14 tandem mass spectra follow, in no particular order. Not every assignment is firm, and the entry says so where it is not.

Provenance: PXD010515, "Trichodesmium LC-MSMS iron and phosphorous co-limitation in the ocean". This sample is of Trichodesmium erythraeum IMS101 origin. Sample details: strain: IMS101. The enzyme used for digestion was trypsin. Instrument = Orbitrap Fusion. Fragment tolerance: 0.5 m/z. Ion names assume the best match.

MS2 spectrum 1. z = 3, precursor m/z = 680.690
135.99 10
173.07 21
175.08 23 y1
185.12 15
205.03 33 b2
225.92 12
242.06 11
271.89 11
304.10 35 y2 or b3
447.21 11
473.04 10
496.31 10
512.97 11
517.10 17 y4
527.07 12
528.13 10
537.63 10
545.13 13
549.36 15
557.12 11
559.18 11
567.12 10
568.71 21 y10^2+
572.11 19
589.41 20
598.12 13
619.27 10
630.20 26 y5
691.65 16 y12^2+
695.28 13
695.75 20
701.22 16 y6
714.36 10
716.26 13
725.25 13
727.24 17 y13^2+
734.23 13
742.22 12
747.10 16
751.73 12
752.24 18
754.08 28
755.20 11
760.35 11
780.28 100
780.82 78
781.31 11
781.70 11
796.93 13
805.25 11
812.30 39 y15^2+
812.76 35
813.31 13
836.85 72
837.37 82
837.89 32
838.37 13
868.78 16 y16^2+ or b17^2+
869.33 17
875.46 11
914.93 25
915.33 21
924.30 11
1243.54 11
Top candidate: FGVIGLAVM[Oxidation]GENLALNVER with a sodium ion in place of a proton (+21.982 Da) (unlocalised) - 0.90

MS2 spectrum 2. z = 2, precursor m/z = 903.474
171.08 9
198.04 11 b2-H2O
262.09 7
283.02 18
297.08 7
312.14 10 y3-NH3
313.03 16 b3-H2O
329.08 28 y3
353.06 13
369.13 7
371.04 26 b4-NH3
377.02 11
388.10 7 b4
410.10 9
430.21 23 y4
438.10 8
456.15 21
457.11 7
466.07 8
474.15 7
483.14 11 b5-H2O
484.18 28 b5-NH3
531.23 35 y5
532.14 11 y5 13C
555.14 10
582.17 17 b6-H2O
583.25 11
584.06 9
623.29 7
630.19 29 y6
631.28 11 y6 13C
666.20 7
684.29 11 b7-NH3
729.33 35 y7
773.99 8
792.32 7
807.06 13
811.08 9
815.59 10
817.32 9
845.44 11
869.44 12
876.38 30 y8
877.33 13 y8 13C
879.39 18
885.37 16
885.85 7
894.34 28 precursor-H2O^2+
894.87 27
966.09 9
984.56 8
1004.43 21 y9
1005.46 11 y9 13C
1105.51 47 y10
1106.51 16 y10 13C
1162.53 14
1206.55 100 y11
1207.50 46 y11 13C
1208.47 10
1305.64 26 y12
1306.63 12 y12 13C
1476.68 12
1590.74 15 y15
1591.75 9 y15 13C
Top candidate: QSN[Deamidated]GLVTTQFVVTTPGR - 0.90
Elemental formula: C78H128N22O27 | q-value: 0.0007 | Order not shown by the fragments: Q1-S2, N3-G4, P15-R17

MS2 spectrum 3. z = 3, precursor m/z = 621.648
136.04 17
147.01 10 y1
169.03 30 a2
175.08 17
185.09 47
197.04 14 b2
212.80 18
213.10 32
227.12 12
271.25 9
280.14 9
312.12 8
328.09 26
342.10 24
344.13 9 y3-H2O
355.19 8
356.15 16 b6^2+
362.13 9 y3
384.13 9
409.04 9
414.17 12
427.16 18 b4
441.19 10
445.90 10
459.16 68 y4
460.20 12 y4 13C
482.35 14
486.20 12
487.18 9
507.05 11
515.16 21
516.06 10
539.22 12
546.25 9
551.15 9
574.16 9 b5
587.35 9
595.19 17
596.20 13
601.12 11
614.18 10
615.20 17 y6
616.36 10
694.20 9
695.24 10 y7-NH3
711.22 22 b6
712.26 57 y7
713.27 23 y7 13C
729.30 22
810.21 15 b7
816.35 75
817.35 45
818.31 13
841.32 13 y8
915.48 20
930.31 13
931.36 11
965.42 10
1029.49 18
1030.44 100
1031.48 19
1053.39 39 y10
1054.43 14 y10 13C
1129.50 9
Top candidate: PVTEFHVPDEPGVPSQK - 0.99
Elemental formula: C84H127N21O27 | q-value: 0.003 | Order not shown by the fragments: P1-V2, T3-E4, P8-D9, G12-V13, S15-Q16

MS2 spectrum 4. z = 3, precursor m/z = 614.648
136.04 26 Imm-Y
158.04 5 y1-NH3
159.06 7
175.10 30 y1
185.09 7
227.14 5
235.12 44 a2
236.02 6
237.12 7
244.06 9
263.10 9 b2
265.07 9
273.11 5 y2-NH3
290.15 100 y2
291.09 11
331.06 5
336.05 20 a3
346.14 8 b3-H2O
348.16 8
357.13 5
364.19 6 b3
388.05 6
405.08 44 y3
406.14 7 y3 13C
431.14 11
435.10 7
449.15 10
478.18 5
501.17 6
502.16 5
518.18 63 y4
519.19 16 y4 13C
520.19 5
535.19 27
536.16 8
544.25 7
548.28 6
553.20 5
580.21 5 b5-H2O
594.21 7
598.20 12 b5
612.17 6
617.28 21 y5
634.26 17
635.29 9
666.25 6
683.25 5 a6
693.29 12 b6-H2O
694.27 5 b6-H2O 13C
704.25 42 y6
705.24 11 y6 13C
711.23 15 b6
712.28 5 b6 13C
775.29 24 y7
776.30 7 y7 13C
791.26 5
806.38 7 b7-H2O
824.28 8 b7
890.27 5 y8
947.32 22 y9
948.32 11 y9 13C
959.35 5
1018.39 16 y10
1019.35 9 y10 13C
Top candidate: YVTYALLAGDASVLN[Deamidated]DR - 0.90
Elemental formula: C82H128N20O28 | Order not shown by the fragments: Y1-V2, Y4-A5

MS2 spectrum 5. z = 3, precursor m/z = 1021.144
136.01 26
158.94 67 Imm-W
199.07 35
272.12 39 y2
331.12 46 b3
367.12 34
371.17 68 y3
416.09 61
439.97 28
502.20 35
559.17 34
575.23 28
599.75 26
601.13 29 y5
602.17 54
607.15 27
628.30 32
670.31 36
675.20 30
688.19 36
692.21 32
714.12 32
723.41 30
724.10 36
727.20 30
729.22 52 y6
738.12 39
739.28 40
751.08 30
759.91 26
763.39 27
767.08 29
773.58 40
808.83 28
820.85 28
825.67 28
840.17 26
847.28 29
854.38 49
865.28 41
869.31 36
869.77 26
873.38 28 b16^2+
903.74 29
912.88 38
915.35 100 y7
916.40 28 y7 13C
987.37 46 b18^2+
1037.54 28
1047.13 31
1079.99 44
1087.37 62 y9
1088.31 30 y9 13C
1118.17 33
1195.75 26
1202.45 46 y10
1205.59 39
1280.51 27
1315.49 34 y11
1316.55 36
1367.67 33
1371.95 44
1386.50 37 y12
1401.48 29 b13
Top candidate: IC[Carbamidomethyl]GIC[Carbamidomethyl]GASHLTC[Carbamidomethyl]ASWALDTAWQTEVPR isolated at M+1 - 0.90
Elemental formula: C131H202N38O41S3 | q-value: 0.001 | Order not shown by the fragments: I1-G3, I4-A13, S14-W15, T19-A20, T23-E24, P26-R27

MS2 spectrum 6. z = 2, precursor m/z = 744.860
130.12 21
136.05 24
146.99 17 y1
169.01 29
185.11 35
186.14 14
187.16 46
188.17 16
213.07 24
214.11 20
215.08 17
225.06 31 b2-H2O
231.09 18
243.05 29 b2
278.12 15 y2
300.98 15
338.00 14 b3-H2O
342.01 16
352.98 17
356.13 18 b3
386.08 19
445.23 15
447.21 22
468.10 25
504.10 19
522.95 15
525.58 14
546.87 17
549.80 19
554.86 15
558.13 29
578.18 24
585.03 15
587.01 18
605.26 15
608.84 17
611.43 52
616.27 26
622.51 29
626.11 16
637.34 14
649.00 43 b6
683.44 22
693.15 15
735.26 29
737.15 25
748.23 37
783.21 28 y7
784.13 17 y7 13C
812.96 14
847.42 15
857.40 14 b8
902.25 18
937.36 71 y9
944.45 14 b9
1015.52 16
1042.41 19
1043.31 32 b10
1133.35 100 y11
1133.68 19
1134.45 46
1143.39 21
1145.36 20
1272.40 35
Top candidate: QNLPVPGESVPAMQ with a sodium ion in place of a proton (+21.982 Da) (unlocalised) - 0.90

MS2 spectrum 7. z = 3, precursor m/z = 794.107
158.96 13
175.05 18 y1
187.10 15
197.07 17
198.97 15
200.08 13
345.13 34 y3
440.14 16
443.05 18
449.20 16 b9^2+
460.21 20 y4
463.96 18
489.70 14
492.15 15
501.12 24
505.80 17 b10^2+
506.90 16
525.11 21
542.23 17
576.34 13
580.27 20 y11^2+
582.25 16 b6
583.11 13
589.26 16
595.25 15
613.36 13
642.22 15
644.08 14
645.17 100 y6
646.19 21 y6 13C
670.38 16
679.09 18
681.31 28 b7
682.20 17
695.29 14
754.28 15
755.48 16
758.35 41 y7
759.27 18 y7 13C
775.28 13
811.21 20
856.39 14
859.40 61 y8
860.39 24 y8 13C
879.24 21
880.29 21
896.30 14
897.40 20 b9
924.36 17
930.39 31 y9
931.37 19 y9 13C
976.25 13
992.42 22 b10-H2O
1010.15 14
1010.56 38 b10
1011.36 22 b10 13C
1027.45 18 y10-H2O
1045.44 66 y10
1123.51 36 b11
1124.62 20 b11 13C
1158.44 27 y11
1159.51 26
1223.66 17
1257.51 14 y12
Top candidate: KAPDAVVESLLVLDATLGQN[Deamidated]GLR - 0.98
Elemental formula: C104H178N28O35 | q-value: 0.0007 | Order not shown by the fragments: K1-V6, E8-S9, G18-Q19, G21-L22

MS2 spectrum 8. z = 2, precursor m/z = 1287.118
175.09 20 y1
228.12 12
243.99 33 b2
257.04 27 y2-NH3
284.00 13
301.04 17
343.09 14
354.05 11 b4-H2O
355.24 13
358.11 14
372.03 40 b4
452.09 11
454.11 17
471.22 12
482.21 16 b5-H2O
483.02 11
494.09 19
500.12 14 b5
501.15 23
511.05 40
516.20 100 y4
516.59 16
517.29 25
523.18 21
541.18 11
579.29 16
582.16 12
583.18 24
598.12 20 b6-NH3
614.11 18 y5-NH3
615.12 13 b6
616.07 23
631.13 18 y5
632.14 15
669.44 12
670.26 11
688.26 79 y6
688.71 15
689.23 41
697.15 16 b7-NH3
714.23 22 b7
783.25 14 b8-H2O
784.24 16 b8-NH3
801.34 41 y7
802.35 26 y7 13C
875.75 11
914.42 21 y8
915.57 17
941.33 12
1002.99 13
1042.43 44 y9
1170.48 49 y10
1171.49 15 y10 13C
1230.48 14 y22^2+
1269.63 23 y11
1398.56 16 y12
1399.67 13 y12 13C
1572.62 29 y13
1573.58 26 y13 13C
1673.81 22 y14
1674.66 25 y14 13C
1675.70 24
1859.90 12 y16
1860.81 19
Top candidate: NEAGQDVSVTC[Propionamide]EVQQLLGDNQVR - 0.90
Elemental formula: C104H173N33O41S | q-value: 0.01 | Order not shown by the fragments: A3-G4, S8-V9, N20-V22

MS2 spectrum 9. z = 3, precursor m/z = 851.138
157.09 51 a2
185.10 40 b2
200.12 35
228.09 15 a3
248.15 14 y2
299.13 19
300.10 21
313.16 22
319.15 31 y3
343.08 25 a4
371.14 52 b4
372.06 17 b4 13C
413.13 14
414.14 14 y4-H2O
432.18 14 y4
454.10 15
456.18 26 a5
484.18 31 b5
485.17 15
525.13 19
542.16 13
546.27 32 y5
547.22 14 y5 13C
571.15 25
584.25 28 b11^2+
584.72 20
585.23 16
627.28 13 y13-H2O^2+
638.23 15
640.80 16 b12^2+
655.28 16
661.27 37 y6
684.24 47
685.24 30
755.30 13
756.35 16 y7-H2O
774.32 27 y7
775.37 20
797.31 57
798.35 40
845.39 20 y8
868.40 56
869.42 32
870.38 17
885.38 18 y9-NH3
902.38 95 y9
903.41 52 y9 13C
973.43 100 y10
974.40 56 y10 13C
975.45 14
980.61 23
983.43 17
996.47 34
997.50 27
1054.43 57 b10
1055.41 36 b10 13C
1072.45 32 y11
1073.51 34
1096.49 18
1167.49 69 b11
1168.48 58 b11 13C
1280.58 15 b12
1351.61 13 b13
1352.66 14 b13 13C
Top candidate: AIADLPSKEELLAQVAGAIN[Deamidated]NIATK - 0.55; else AIADLPSKEELLAQVAGAINN[Deamidated]IATK - 0.45

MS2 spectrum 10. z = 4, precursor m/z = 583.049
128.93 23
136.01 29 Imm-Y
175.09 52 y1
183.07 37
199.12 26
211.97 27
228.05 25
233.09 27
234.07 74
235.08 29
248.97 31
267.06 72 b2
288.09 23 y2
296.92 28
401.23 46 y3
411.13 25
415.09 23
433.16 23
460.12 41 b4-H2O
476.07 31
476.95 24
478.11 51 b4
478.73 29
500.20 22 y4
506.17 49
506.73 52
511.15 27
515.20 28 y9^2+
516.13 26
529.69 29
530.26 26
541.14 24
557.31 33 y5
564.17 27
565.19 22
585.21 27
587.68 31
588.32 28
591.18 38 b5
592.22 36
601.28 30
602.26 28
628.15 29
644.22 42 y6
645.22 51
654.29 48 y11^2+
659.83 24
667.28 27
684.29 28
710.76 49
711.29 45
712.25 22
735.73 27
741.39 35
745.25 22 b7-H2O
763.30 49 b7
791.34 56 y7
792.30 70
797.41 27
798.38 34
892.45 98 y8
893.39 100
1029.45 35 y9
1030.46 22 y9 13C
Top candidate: EHPNIN[Deamidated]GFINYHTFSGVILR - 0.80; else EHPNINGFIN[Deamidated]YHTFSGVILR - 0.10

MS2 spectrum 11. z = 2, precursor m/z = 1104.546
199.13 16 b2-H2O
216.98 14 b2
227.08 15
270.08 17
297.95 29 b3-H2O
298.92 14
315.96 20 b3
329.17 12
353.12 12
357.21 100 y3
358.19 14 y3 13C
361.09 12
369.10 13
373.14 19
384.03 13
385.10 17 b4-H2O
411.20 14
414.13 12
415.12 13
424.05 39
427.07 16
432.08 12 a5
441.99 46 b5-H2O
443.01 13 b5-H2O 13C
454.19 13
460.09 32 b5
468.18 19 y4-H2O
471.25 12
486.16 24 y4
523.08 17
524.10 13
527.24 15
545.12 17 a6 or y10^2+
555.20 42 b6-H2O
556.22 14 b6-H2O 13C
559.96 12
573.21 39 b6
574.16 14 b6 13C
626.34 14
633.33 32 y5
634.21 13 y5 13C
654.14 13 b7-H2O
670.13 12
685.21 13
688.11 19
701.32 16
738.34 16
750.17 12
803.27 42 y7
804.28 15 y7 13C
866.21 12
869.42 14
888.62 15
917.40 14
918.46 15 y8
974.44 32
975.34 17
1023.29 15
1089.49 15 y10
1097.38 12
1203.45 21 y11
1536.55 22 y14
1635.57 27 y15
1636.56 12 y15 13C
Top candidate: DTVSGIVFADNNGN[Deamidated]GLFEPLK - 0.65; else DTVSGIVFADNN[Deamidated]GNGLFEPLK - 0.30

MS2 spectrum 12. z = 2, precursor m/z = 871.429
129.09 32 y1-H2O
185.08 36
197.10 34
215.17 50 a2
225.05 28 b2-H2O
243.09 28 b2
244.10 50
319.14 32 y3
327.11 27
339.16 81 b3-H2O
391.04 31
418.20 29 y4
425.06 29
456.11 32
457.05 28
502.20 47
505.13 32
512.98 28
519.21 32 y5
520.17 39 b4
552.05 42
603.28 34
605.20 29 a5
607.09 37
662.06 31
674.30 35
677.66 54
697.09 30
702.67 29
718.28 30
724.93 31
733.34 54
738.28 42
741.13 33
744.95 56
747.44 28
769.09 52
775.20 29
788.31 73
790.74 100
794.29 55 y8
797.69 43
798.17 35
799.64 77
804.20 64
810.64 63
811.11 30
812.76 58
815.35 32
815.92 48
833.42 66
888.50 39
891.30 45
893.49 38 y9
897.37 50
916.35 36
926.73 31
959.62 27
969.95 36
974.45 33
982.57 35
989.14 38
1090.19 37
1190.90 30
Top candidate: EINYLSEVSTSTVN[Deamidated]GK - 0.85; else none of these - 0.15
Elemental formula: C74H120N18O30 | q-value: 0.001 | Order not shown by the fragments: E1-I2, N3-Y4, L5-E7, S9-S11, N14-K16

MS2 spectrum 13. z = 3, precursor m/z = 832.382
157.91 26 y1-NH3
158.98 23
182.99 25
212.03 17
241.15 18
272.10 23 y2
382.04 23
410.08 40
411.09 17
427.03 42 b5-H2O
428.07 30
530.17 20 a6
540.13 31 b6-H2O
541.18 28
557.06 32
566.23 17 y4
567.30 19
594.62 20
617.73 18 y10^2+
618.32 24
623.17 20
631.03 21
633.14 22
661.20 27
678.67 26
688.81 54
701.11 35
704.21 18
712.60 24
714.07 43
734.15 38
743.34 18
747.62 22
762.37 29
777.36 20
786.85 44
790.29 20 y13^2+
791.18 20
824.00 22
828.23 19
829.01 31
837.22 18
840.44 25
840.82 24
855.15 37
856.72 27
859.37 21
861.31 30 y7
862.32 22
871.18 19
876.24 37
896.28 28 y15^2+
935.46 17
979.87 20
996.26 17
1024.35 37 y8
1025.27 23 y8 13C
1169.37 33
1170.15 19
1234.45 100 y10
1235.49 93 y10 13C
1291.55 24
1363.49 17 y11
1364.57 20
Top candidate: NGN[Deamidated]GTIFPNSEEPIYGTHYMPR - 0.25; else N[Deamidated]GNGTIFPNSEEPIYGTHYMPR - 0.15; else none of these - 0.60

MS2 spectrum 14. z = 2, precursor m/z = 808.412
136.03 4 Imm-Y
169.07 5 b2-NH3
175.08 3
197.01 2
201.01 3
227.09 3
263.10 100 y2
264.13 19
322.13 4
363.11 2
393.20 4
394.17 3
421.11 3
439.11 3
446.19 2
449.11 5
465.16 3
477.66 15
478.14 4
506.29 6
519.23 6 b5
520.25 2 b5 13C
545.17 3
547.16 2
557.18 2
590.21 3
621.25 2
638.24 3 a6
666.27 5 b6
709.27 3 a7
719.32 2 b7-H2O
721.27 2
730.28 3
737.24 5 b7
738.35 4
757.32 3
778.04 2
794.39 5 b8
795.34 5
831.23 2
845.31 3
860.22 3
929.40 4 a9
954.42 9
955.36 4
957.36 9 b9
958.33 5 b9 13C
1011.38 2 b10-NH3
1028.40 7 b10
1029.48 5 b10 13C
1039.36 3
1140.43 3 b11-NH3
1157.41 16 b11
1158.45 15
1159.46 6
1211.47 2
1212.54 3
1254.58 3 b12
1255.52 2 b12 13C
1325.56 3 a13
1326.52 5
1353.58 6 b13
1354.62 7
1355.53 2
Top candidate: KGLGYFAGYAEPVPF - 0.99
Elemental formula: C80H110N16O20 | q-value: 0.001 | Termini: one end was not made by the enzyme | Order not shown by the fragments: K1-Y5, P14-F15